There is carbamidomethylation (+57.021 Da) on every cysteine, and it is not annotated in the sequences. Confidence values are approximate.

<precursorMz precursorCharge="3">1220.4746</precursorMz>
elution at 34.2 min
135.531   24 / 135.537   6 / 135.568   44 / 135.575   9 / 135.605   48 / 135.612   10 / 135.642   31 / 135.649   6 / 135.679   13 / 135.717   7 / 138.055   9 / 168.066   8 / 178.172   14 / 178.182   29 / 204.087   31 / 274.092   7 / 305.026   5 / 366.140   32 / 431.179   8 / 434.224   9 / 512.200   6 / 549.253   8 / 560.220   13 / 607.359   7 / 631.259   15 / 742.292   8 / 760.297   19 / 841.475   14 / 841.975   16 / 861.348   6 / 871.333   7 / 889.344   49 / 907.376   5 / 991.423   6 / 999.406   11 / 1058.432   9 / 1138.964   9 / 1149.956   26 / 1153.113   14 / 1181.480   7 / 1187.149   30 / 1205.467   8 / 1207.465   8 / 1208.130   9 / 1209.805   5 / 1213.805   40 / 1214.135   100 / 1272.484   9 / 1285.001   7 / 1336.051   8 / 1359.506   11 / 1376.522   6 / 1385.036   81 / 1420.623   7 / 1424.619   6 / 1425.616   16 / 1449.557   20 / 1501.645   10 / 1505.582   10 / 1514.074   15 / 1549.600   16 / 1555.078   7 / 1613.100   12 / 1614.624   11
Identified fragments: 434.224 y4 | 549.253 y5 +D | 991.423 y9 | 999.406 y19^2+ | 1149.956 y22^2+ +GED | 1207.465 y23^2+ +D | 1385.036 y26^2+ +PEE | 1449.557 y27^2+ +E | 1514.074 y28^2+ +E | 1549.600 y29^2+ +A | 1153.113 y32^3+ +TEE | 431.179 b4 | 560.220 b5 +E | 631.259 b6 +A | 760.297 b7 +E | 889.344 b8 +E | 1359.506 b12 | 1555.078 b29^2+ | 1336.051 y26-H3PO4^2+ | 1376.522 y26-NH3^2+ | 1505.582 y28-NH3^2+ | 742.292 b7-H2O | 871.333 b8-H2O | 1285.001 b25-H3PO4^2+ | 861.348 a8 | 1187.149 parent-H3PO4^3+ | 1213.805 parent-H2O^3+ | 1214.135 parent-NH3^3+
What it could be:
1. AETEEAEEPEEDGEDNASGSASKHS(ph)PTEDDESAK via the M+2 peak (70%)
2. AETEEAEEPEEDGEDNASGSAS(ph)KHSPTEDDESAK via the M+2 peak (10%)
3. AETEEAEEPEEDGEDNASGS(ph)ASKHSPTEDDESAK via the M+2 peak (5%)
4. AETEEAEEPEEDGEDNAS(ph)GSASKHSPTEDDESAK via the M+2 peak (5%)
Organism: Mus musculus | Neutral mass: 3658.402 Da (M+2 peak)

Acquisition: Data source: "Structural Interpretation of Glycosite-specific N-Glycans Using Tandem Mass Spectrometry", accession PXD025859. Experimental condition: organism: Mus musculus; material: brain; treatment: hexosaminidase. The protease used was trypsin. Acquisition details: instrument Orbitrap Fusion Lumos, fragmentation HCD.